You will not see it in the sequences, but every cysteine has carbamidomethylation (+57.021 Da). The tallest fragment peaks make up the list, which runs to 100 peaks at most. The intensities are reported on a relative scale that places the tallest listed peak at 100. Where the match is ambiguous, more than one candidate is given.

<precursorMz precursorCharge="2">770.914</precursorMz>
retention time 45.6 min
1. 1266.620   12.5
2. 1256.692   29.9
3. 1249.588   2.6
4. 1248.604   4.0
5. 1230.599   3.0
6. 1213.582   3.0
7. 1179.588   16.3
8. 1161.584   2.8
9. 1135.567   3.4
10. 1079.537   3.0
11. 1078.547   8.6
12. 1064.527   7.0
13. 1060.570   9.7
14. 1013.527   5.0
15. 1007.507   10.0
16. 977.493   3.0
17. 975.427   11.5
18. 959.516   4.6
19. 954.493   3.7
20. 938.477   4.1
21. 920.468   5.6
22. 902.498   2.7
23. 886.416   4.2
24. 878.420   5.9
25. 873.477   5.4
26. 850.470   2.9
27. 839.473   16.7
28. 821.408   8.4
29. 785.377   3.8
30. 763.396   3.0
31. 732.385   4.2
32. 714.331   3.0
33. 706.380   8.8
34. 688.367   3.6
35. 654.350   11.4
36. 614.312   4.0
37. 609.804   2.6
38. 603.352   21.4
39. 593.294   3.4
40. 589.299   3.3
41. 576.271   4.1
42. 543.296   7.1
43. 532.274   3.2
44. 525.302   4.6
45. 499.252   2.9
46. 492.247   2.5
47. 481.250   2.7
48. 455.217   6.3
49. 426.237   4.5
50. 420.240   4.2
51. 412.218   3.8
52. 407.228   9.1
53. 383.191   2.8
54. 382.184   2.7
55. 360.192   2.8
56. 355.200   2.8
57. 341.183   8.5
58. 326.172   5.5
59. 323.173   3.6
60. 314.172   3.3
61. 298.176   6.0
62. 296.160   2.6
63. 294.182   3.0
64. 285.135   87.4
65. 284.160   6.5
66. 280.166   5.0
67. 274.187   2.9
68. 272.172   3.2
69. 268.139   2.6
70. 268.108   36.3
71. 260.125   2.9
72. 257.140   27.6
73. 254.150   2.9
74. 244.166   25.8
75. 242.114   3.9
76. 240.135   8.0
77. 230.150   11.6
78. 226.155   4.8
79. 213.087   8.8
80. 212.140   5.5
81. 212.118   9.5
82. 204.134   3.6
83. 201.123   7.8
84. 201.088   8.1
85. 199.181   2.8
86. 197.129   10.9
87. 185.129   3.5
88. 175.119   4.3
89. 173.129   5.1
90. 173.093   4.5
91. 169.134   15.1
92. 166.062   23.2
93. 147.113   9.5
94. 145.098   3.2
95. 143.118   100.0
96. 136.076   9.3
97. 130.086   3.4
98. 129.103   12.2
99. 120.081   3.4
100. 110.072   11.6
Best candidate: FHPVTGAVEPVYPK [0.99]
Modified residues: none | Elemental formula: C74H109N17O19 | Matched intensity: 38% | Bonds covered: 10 of 13 | Source protein: Hemopexin (E7CQ99)
Fragment annotation: imm. H (110.072) | imm. F (120.081) | y(1)-18 (129.103) | y(1)-17 (130.086) | imm. Y (136.076) | y(1) (147.113) | y(2)-18 (226.155) | y(2) (244.166) | a(2) (257.140) | PVT-18 internal (280.166) | b(2) (285.135) | PVT internal (298.176) | VEP internal (326.172) | PVTG internal (355.200) | PVY internal (360.192) | b(3) (382.184) | y(3) (407.228) | PVTGA internal (426.237) | b(4) (481.250) | PVTGAV internal (525.302) | y(5) (603.352) | y(13)-18^2+ (688.367) | y(6) (732.385) | y(8) (902.498) | b(9)-18 (920.468) | b(9) (938.477) | y(9) (959.516) | y(10) (1060.570) | y(12) (1256.692)

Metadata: Experimental condition: organism: Leucoraja erinacea (little skate); material: ampullae of Lorenzini hydrogel; extract: tryptic digest, MCX solid phase extraction. The proteins were cleaved with trypsin. For these spectra the fragmentation method was HCD.